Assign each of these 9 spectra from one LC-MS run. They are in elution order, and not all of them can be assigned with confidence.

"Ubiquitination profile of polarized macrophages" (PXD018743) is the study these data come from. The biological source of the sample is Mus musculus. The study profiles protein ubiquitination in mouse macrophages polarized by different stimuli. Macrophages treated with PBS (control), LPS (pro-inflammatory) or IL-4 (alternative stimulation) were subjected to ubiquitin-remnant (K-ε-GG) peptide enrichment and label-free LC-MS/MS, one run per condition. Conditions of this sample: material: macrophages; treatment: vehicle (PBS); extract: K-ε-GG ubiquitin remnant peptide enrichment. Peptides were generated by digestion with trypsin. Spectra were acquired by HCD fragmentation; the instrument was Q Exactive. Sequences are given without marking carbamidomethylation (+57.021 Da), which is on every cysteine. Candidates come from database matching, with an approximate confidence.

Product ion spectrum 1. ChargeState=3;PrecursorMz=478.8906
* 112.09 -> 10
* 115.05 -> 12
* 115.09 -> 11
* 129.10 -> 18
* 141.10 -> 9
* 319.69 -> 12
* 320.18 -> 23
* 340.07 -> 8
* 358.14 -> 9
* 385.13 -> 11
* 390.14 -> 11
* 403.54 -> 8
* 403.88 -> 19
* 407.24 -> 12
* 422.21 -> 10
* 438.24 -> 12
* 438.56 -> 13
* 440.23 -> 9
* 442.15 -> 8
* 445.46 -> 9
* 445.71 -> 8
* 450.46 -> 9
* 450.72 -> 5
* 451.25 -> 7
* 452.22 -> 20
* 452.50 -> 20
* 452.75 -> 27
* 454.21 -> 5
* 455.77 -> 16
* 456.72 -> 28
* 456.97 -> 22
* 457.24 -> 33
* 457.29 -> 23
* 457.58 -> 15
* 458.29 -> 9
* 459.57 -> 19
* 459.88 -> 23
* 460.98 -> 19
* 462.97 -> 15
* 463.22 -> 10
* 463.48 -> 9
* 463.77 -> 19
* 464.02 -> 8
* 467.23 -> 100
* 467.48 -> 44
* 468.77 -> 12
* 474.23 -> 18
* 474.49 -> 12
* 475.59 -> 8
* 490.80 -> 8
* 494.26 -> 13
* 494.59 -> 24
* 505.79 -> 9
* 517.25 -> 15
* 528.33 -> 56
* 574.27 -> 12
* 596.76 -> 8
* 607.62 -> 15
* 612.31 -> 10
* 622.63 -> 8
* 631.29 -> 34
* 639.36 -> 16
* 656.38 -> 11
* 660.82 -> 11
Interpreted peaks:
y5: 528.33
y6-NH3++: 320.18
y4: 457.29
y1-H2O: 129.10
y6-NH3: 639.36
b5++: 390.14
y6: 656.38
R-NH3 immonium: 112.09
y10++: 596.76
y8-H2O++: 450.72
Best candidate: K(gg)CNM(ox)DQAGRPK (prob. 0.90)
Precursor neutral mass: 1433.650 Da

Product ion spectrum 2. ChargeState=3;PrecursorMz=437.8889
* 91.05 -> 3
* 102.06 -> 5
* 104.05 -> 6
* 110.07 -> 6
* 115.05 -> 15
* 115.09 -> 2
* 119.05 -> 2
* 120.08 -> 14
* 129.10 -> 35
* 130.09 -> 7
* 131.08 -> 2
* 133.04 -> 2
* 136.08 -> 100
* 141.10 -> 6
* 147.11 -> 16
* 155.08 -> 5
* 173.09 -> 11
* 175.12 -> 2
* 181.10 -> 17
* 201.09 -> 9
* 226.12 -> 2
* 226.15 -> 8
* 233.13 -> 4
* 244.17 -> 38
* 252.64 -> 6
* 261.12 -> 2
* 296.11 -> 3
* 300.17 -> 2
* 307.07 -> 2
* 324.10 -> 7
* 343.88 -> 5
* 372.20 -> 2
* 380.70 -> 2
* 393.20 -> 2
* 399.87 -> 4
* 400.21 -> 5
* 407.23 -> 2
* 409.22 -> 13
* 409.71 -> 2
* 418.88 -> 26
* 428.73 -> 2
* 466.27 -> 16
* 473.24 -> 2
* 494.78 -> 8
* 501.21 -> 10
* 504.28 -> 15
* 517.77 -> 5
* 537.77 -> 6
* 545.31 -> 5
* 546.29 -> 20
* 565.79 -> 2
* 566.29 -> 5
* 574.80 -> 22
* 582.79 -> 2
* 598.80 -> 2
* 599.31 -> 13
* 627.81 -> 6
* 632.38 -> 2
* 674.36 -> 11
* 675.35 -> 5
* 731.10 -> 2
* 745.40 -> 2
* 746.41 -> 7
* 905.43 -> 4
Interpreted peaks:
Y immonium: 136.08
y2: 244.17
y1-H2O: 129.10
y8++: 574.80
y1: 147.11
y4: 504.28
y7++: 494.78
y2-H2O: 226.15
y6: 746.41
y1-NH3: 130.09
b2: 324.10
y4++: 252.64
y8-NH3++: 566.29
b6: 905.43
PY-CO internal: 233.13
a2: 296.11
y5: 632.38
C(cam) immonium: 133.04
y3: 407.23
PY internal: 261.12
Best candidate: YCK(gg)NKPYPK (prob. 0.80); else YCKNK(gg)PYPK (prob. 0.15)
Precursor neutral mass: 1310.645 Da

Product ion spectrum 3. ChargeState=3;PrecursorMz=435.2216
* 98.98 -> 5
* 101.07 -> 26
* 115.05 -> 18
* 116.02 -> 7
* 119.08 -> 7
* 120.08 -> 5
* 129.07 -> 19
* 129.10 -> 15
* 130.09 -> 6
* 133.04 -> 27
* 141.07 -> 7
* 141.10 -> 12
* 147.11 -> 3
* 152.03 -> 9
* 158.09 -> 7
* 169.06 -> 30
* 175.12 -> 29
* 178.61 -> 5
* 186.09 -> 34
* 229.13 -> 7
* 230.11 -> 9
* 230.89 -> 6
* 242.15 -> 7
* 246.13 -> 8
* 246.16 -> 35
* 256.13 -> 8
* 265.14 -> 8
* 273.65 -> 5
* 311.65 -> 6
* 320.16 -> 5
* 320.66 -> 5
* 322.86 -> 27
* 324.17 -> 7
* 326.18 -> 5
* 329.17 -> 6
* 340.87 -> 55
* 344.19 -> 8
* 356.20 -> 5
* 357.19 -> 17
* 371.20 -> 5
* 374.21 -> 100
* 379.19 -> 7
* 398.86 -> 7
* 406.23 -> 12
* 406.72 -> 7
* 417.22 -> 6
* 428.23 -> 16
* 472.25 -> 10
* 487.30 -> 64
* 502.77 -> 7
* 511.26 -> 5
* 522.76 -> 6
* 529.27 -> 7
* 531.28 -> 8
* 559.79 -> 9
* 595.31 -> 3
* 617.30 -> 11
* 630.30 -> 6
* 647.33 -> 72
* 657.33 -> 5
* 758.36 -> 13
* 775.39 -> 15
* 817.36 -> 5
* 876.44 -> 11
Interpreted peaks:
y3: 374.21
y5: 647.33
y4: 487.30
y2: 246.16
b2: 186.09
b2-NH3: 169.06
y1: 175.12
C(cam) immonium: 133.04
Q immonium: 101.07
y3-NH3: 357.19
b3: 428.23
y6: 775.39
y6-NH3: 758.36
y7: 876.44
QK(gg)T internal: 472.25
y8++: 559.79
TQ internal: 230.11
b4-H2O++: 256.13
K(gg)T internal: 344.19
b4++: 265.14
b4: 529.27
LQ internal: 242.15
y5++: 324.17
y2-NH3: 229.13
a2: 158.09
b5++: 329.17
y5-NH3: 630.30
b4-H2O: 511.26
b5-H2O++: 320.16
y3-H2O: 356.20
b5: 657.33
b6: 817.36
b5-NH3++: 320.66
K(gg)T-H2O internal: 326.18
QK(gg) internal: 371.20
Best candidate: GQK(gg)TQCLQAR (prob. 0.99)
Precursor neutral mass: 1302.643 Da

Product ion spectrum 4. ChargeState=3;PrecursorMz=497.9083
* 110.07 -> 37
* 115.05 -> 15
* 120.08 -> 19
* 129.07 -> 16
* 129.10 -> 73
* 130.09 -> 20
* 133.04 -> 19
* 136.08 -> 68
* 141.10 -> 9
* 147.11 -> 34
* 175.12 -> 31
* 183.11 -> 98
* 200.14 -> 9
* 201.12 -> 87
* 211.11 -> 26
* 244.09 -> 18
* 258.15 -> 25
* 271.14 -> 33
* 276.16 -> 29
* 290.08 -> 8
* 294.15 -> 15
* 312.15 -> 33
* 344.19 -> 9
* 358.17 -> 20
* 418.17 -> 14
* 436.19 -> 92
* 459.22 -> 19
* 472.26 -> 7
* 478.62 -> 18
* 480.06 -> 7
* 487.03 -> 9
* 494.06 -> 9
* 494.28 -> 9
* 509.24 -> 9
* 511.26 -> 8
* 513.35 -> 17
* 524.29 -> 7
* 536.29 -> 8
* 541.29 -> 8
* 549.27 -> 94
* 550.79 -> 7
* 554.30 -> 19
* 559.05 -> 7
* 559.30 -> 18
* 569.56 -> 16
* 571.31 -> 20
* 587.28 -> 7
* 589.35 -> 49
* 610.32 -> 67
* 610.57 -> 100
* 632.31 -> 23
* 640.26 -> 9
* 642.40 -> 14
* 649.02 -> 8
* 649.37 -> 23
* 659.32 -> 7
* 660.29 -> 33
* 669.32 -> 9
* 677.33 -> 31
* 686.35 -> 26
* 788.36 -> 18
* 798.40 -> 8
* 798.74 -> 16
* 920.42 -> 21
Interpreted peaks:
y4: 549.27
y3: 436.19
a2: 201.12
y1-H2O: 129.10
y1: 147.11
y5-NH3: 660.29
b3-H2O: 312.15
y5: 677.33
y2: 276.16
b2-H2O: 211.11
y2-H2O: 258.15
y9++: 632.31
y7: 920.42
y1-NH3: 130.09
TK(gg)D internal: 459.22
b4-H2O: 554.30
C(cam) immonium: 133.04
y6-NH3: 788.36
y3-H2O: 418.17
b5-H2O: 669.32
TK(gg)DQ internal: 587.28
y5-H2O: 659.32
Best candidate: EVTK(gg)DQQLCEK (prob. 0.99)
Precursor neutral mass: 1490.703 Da

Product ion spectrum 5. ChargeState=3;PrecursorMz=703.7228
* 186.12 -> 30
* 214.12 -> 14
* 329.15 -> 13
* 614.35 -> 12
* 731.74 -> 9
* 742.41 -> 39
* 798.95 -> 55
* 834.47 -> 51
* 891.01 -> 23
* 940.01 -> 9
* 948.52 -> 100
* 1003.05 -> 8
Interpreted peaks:
y16++: 948.52
y13++: 798.95
y14++: 834.47
y12++: 742.41
a2: 186.12
y15++: 891.01
b2: 214.12
b3: 329.15
y10++: 614.35
y16-NH3++: 940.01
Best candidate: NVDLAIQQGK(gg)QRPTGLTR (prob. 0.90)
Precursor neutral mass: 2108.147 Da

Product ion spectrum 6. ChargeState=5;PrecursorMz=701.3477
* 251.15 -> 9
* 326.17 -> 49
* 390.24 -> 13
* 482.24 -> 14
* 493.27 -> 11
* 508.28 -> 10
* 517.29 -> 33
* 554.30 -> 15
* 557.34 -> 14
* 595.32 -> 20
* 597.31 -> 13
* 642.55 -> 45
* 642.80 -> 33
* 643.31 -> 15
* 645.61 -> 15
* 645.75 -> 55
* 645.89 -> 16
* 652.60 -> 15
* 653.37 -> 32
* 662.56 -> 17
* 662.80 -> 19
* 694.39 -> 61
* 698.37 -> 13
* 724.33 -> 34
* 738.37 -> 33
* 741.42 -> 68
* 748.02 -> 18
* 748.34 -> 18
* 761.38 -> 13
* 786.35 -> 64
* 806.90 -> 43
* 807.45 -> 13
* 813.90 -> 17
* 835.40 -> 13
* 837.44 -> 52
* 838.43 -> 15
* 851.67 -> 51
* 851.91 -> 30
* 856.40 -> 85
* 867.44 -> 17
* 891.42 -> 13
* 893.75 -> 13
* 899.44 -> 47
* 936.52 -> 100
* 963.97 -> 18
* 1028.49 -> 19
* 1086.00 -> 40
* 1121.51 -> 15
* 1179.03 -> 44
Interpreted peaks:
b9: 936.52
y21+++: 856.40
y19+++: 786.35
b7: 694.39
PLD internal: 326.17
y14++: 899.44
y19++: 1179.03
y12++: 806.90
y17++: 1086.00
y17+++: 724.33
y11++: 738.37
b10++: 517.29
y5: 653.37
y16++: 1028.49
y18+++: 748.02
y15++: 963.97
y14-CH4SO++: 867.44
y18++: 1121.51
HLIE internal: 493.27
b10-H2O++: 508.28
HL internal: 251.15
Best candidate: VGSTVHLIEPLDADEEGQHAM(ox)YQAK(gg)HLQQK (prob. 0.80); else VGSTVHLIEPLDADEEGQHAM(ox)YQAKHLQQK(gg) (prob. 0.10)
Precursor neutral mass: 3501.702 Da

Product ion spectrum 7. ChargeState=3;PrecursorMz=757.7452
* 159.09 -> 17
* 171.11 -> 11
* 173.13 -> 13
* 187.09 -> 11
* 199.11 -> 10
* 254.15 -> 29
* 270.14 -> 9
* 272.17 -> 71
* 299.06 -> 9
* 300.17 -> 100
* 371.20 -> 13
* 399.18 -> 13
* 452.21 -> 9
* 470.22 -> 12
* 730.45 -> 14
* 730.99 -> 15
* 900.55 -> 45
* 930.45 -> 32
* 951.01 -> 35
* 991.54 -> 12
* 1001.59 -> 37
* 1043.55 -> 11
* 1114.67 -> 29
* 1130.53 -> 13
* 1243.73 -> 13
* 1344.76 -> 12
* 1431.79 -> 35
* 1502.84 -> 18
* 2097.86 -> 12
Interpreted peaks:
b2: 300.17
a2: 272.17
y7: 900.55
y8: 1001.59
y12: 1431.79
y17++: 951.01
y9: 1114.67
y13: 1502.84
W immonium: 159.09
y5: 730.45
y10: 1243.73
b3: 371.20
PTAE internal: 399.18
PTAEA internal: 470.22
y11: 1344.76
GL internal: 171.11
PT internal: 199.11
APT internal: 270.14
Best candidate: IWAPTAEASTELTGLK(gg)EVIK (prob. 0.98)
Precursor neutral mass: 2270.214 Da

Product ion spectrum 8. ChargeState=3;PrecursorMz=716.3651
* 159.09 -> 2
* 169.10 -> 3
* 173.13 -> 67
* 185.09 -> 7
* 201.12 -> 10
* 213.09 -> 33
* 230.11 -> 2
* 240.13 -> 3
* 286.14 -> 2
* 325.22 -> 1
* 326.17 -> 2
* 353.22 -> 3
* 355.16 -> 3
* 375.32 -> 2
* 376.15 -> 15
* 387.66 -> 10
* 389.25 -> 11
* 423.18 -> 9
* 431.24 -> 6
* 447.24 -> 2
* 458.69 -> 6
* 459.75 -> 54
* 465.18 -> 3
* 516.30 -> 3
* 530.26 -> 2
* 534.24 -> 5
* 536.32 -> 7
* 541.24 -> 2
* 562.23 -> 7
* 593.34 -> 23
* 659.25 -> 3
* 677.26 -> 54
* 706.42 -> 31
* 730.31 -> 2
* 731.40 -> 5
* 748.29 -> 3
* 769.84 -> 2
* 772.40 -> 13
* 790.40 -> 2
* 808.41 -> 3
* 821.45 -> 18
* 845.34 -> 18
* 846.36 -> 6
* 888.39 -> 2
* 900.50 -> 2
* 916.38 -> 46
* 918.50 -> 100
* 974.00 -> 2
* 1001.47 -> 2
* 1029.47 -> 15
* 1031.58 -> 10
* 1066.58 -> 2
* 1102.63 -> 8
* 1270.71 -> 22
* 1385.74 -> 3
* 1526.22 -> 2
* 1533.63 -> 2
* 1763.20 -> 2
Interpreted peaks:
y7: 918.50
a2: 173.13
y7++: 459.75
PDYWD internal: 677.26
PD internal: 213.09
y5: 706.42
y4: 593.34
y11: 1270.71
y6: 821.45
PDY internal: 376.15
PDLGFK(gg) internal: 772.40
y2: 389.25
y8: 1031.58
b2: 201.12
y9: 1102.63
PD-CO internal: 185.09
y3: 536.32
PDYW internal: 562.23
PAA internal: 240.13
DPAA internal: 355.16
DYW internal: 465.18
y12: 1385.74
PAAL internal: 353.22
y8++: 516.30
PA internal: 169.10
W immonium: 159.09
IPD internal: 326.17
y7-H2O: 900.50
PDLGF internal: 530.26
DLG internal: 286.14
Best candidate: SIPDYWDPAALPDLGFK(gg)K (prob. 0.90); else SIPDYWDPAALPDLGFKK(gg) (prob. 0.10)
Precursor neutral mass: 2146.073 Da

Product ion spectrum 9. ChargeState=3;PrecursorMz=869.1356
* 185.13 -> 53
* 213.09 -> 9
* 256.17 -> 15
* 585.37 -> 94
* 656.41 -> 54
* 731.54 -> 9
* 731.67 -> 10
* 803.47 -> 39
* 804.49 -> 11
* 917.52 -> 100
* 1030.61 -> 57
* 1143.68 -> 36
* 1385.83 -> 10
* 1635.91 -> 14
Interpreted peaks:
y8: 917.52
y5: 585.37
y9: 1030.61
y6: 656.41
b2: 185.13
y7: 803.47
y10: 1143.68
b3: 256.17
y13: 1635.91
y11: 1385.83
Best candidate: IAAETELNQSYK(gg)IINFAPSLLR (prob. 0.90)
Precursor neutral mass: 2604.385 Da